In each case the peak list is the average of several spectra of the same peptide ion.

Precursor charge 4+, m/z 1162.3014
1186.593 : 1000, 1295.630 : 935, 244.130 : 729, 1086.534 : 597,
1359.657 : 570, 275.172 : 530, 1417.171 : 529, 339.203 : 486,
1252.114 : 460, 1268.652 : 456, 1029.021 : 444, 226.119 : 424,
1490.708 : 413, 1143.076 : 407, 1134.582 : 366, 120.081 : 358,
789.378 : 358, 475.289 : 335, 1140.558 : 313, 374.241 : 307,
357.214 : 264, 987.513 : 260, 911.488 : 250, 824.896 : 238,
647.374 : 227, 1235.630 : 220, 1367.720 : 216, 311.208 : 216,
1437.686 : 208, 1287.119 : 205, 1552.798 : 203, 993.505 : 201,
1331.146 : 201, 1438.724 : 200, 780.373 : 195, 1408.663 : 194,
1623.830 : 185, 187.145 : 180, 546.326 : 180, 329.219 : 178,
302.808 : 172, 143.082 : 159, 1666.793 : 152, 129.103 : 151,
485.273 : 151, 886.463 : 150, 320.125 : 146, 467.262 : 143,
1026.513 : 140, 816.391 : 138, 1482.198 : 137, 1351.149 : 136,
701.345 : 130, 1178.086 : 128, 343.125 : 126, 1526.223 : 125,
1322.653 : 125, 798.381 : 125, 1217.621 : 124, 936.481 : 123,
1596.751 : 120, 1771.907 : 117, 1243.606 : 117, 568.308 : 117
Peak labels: y(3) at 275.17, y(4) at 374.24, y(5) at 475.29, y(6) at 546.33, y(7) at 647.37, y(9) at 911.49, y(10) at 1026.51, y(11) at 1140.56, y(12) at 1268.65, y(13) at 1367.72, y(15) at 1552.80, y(16) at 1623.83, y(18)^2 at 936.48, y(19)^2 at 993.51, y(20)^2 at 1029.02, y(21)^2 at 1086.53, y(22)^2 at 1143.08, y(23)^2 at 1186.59, y(24)^2 at 1252.11, y(27)^2 at 1359.66, y(28)^2 at 1417.17, y(29)^2 at 1490.71, y(30)^2 at 1526.22, b(2) at 143.08, b(3) at 244.13, b(4) at 357.21, b(5) at 485.27, b(7) at 701.35, b(9) at 886.46, b(10) at 987.51, b(11) at 1134.58, b(12) at 1235.63, b(13) at 1322.65, b(14) at 1437.69, b(16)^2 at 798.38, b(17) at 1666.79, y(1)-H2O at 129.10, y(23)-NH3^2 at 1178.09, y(24)-NH3^2 at 1243.61, y(27)-NH3^2 at 1351.15, y(28)-NH3^2 at 1408.66, y(29)-NH3^2 at 1482.20, y(32)-NH3^2 at 1596.75, b(3)-H2O at 226.12, b(4)-H2O at 339.20, b(5)-H2O at 467.26, b(6)-H2O at 568.31, b(12)-H2O at 1217.62, b(16)-H2O^2 at 789.38, b(17)-H2O^2 at 824.90, a(4) at 329.22, int FDG at 320.13, imm(F) at 120.08
Peptide call: AATIQTDKGTFTSDGTAFDGASMSIDANTFANAVKNDTYTATVGAK (prob. 99%)
Mods: none | Theoretical neutral mass: 4645.1766 Da | Intensity explained: 85%

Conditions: Sample organism: Escherichia coli. Fragmentation was done with HCD.